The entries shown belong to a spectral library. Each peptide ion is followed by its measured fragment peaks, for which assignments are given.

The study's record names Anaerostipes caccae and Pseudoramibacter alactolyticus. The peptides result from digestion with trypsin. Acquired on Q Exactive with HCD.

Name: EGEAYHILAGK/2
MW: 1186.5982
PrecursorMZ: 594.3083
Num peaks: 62
84.045 28 imm E-H2O
84.081 79 imm K-NH3
86.097 55 imm L/I
102.055 51 a1
110.072 76 imm H
111.698 9
120.016 9
120.081 21
120.359 10
120.471 10
129.103 84 y1-H2O
130.050 26
130.087 49 y1-NH3
136.076 41 imm Y
141.066 13
147.113 65 y1
159.077 24 a2
169.061 41 b2-H2O
186.124 29 y2-H2O
187.071 57 b2
204.135 100 y2
207.114 15
223.155 16 int HI-CO
251.150 12 int HI
257.164 11
270.108 17
275.171 97 y3
298.103 62 b3-H2O
301.129 17 int YH
316.113 25 b3
319.703 28 y6++
323.135 22
356.069 14
369.139 37 b4-H2O
372.166 22 int AYH
388.256 76 y4
401.232 28 y7++
414.214 15 int YHI
436.753 32 y8++
490.242 12
501.210 12 int EAYH
501.275 13 y9++
501.341 50 y5
529.786 28 y10++
585.303 87 prec-H2O++
598.328 16
603.253 11
638.396 88 y6
641.264 17
648.846 11
669.265 66 b6-H2O
687.271 28 b6
738.683 15
782.339 35
789.294 17
800.352 27 b7
801.473 56
802.462 21
839.453 13
872.488 36
895.424 36 b8-H2O
966.455 16
Probability: 99%

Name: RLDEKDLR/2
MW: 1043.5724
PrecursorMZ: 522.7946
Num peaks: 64
74.061 7
82.844 2
84.045 4 imm E-H2O
84.081 15 imm K-NH3
86.097 23 imm L/I
110.072 40
112.088 3 imm R-NH3
115.087 4
116.071 3
129.103 43
129.112 3 a1
130.087 2
133.044 2
138.066 2
147.114 2
157.108 4 y1-H2O
158.093 3 y1-NH3
161.094 2
166.062 3
175.119 15 y1
183.151 2
189.088 2
195.088 3
204.135 4
225.099 8
230.152 3
235.119 7
250.158 2
271.177 4 y2-NH3
288.203 100 y2
308.136 5
318.124 5
326.147 3
341.194 4
347.580 2
374.207 2
385.218 10 b3
409.183 3
412.216 2
413.180 2
419.720 12
428.728 15
456.220 3
482.745 2
505.768 4
511.279 2
513.772 3
514.281 19 prec-NH3++
561.318 6
602.217 2
622.791 2
632.355 12
660.366 5 y5
685.399 4
719.388 27
739.380 2 b6-H2O
740.356 8 b6-NH3
749.370 4
757.385 63 b6
856.449 4
857.436 2
888.476 3 y7
985.525 3
989.572 2
Probability: 95%

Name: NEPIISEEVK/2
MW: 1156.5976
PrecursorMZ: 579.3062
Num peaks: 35
84.081 34 imm K-NH3
86.097 100 imm L/I
87.056 24 a1
102.055 22 imm E
110.072 21
120.081 21
129.102 40 y1-H2O
130.086 13 y1-NH3
141.591 12
147.113 16 y1
148.736 11
161.235 11
181.060 20
183.114 13
183.148 49 int PI-CO
185.127 10
188.510 10
211.144 35 int PI
216.097 71 a2
226.082 21 b2-H2O
244.093 21 b2
246.181 20 y2
272.170 24
287.195 10
346.125 13 int SEE
411.258 11 int PIIS
457.764 23 y8++
459.208 11 int ISEE
591.291 33 y5
704.382 58 y6
738.417 14
762.248 13
817.460 15 y7
914.520 89 y8
915.507 19
Probability: 99%

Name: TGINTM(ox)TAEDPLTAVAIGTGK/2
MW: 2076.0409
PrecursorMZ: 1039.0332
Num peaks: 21
168.265 12
204.134 12 y2
231.710 13
286.574 13
356.144 14
362.204 67 y4
386.197 15 b4
423.738 15
475.289 34 y5
546.325 64 y6
551.780 15
645.395 26 y7
817.478 23 y9
1027.621 100 y11
1050.443 28 b10
1142.651 69 y12
1271.671 47 y13
1342.719 50 y14
1443.771 70 y15
1564.629 23
1691.880 27 y17
Probability: 99%

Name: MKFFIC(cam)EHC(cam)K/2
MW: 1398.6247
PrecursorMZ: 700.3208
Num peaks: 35
104.054 7 imm M
110.072 15 imm H
120.081 11 imm F
127.086 5
129.102 100 y1-H2O
130.086 5 y1-NH3
136.076 13
145.061 4
145.098 4
147.078 5
155.082 6
171.075 5
177.120 5
178.054 9
179.692 5
183.150 6
185.165 5
220.071 5
226.120 8
240.779 5
244.129 33
260.142 13 b2
262.182 5
307.144 10 y2
368.016 5
407.064 6
407.210 8 b3
444.201 8 y3
537.201 5
553.181 6
733.270 11 y5
744.921 5
846.359 9 y6
993.418 23 y7
1140.487 24 y8
Probability: 99%